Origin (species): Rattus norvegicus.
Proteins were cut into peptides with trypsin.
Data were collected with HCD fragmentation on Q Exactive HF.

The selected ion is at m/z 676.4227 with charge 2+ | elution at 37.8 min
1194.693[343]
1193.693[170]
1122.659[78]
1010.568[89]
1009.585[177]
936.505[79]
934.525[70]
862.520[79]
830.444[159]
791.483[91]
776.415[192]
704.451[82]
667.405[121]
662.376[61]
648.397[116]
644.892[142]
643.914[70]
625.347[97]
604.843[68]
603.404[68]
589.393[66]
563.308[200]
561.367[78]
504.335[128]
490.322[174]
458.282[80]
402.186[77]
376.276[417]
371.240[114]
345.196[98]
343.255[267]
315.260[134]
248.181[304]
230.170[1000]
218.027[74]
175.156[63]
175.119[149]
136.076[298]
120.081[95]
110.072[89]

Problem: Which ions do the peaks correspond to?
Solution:
mz,ion
376.276,y1
504.335,y2
603.404,y3
704.451,y4
791.483,y5
862.520,y6
1009.585,y7
343.255,b1
490.322,b2
648.397,b4
315.260,a1
120.081,immonium F
230.170,cleaved tag

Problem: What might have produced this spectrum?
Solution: [TMT6plex]-LFASTVQK[TMT6plex]
P(correct): 0.99

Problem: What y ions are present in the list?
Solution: y1, y2, y3, y4, y5, y6 and y7.